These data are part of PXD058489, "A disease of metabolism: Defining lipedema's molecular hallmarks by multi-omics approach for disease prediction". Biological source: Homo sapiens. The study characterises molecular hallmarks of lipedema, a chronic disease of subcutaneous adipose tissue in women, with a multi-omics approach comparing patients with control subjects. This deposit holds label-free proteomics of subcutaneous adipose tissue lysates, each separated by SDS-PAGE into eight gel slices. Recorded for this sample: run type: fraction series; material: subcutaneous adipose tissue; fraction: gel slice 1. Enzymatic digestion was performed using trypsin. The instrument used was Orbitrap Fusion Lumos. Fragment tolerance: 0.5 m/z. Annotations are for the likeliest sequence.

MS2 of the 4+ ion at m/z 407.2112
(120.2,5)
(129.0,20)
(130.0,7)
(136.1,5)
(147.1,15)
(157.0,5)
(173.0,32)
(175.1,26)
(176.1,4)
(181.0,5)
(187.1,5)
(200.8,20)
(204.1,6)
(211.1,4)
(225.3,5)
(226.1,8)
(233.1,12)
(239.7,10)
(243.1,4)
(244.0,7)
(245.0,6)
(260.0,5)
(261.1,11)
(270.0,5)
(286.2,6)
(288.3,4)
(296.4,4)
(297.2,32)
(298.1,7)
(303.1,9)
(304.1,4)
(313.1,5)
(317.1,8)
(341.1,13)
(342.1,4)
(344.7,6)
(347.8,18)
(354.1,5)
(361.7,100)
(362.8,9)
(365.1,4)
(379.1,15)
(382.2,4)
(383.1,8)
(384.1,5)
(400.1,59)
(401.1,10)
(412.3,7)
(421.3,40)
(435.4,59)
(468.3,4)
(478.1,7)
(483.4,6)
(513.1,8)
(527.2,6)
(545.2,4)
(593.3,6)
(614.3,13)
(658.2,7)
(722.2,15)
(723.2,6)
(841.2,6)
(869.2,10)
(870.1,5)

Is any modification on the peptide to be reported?
Reportable modification: yes; oxidation on M9.

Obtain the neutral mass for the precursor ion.
1624.816 Da, calculated as (m/z − 1.00728) × 4.

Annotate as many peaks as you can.
* 175.1 = y1
* 303.1 = y2
* 400.1 = y3
* 200.8 = y3++
* 513.1 = y4
* 379.1 = y6++
* 270.0 = b2
* 341.1 = b3
* 478.1 = b4
* 239.7 = b4++
* 593.3 = b5
* 297.2 = b5++
* 722.2 = b6
* 361.7 = b6++
* 869.2 = b7
* 435.4 = b7++
* 614.3 = b10++
* 383.1 = y3-NH3
* 129.0 = a1
* 313.1 = a3
* 401.1 = y3 13C
* 723.2 = b6 13C
* 870.1 = b7 13C

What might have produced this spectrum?
1. RLAHDEFPM(ox)LPQR (confident)

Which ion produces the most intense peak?
That peak, m/z 361.7, is b6++: the first 6 residues (RLAHDE), charge 2+.

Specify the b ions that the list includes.
b2, b3, b4, b5, b6, b7 and b10.

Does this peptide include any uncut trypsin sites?
After R1; 1 in total.

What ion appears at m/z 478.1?
m/z 478.1 = b4; the first 4 residues (RLAH), charge 1+.